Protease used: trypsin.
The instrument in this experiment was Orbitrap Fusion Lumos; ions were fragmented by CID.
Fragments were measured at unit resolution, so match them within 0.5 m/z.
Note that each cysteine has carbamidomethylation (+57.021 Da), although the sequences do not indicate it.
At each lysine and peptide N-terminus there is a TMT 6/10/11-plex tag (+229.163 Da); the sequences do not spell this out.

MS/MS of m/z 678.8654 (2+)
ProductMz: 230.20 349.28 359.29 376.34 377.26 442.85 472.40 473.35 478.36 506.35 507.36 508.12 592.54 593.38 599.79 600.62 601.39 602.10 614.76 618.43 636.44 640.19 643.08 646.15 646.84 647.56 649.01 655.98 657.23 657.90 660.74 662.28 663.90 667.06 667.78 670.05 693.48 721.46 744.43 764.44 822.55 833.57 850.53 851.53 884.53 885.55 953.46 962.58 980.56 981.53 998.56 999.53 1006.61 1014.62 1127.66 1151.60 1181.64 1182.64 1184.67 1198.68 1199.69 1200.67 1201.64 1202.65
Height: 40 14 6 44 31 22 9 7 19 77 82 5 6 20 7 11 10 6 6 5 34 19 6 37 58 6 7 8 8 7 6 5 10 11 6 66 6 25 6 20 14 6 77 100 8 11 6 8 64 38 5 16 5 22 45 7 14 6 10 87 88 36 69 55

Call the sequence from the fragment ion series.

With a charge of 2+, the precursor at m/z 678.8654 amounts to 1355.716 Da as a neutral molecule.

y series, reading in from the C-terminus, initial value water plus a proton (19.018):
y1 376.34: +357.32 = K(+229.16)
y2 507.36: +131.02 = M
y3 636.44: +129.08 = E
y4 764.44: +128.00 = Q
y5 851.53: +87.09 = S
y6 980.56: +129.03 = E
What remains between the final y ion and the whole peptide (MH+)? 376.16 = F with the terminal +229.16

b series, N-terminal residue first, counted from a proton (1.007):
b2 506.35: +505.34 = a gap consistent with E + F, or E + M(+15.99), or L/I + Y, after taking off the terminal +229.16
b3 593.38: +87.03 = S
b4 721.46: +128.08 = Q
b5 850.53: +129.07 = E
Beyond the last b ion, up to the whole peptide (MH+, less water): 488.18 = a gap consistent with K(+229.16) + M

With a calculated mass of 1355.716 Da, FESQEMK is the matched peptide.

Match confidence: confident
Peak labels: a1 349.28, y1-NH3 359.29, y1 376.34, a2 478.36, b2 506.35, y2 507.36, b3 593.38, y3-H2O 618.43, y3 636.44, parent-H2O++ 670.05, a4 693.48, b4 721.46, y4 764.44, b5 850.53, y5 851.53, a6 953.46, y6-H2O 962.58, y6 980.56